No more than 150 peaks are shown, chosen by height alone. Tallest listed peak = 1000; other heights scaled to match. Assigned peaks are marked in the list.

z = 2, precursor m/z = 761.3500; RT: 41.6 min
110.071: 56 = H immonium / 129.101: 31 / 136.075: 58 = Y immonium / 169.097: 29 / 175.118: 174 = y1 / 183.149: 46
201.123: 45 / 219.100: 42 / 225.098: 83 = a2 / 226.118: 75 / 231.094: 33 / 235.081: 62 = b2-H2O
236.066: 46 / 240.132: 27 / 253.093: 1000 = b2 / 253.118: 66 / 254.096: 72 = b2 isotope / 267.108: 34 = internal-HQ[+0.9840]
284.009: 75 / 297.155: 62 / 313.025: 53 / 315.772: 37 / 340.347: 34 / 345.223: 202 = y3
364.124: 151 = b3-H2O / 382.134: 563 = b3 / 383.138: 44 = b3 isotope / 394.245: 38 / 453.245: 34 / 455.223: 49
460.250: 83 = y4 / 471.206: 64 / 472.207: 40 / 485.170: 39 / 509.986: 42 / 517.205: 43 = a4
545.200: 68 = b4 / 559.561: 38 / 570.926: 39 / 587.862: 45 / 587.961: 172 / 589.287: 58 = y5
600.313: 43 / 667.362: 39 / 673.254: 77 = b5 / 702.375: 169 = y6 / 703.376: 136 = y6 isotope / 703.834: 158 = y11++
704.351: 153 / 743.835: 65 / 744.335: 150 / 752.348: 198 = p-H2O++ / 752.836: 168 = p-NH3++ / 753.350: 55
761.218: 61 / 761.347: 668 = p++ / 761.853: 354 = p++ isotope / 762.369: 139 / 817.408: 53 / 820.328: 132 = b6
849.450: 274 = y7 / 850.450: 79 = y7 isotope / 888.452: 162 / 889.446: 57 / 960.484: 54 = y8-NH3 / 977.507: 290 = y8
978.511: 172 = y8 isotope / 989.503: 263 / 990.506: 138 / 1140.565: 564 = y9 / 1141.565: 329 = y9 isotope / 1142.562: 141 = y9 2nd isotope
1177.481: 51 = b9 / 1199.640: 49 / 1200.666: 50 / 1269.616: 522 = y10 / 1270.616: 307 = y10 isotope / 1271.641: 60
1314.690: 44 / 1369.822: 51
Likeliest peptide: DHQ[+0.9840]YQFLEDAVR
Match probability: 0.99
Chemical formula: C67H96N18O23 | Theoretical neutral mass: 1520.6896 Da | Error: -2.7 ppm | Matched intensity: 72% | Backbone bonds with an ion: 10 of 11 | Protein's organism: Homo sapiens | Measured neutral mass: 1520.685 Da

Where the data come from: Taxonomy: Homo sapiens. Digestion was done with trypsin. The peptide ions were fragmented by HCD.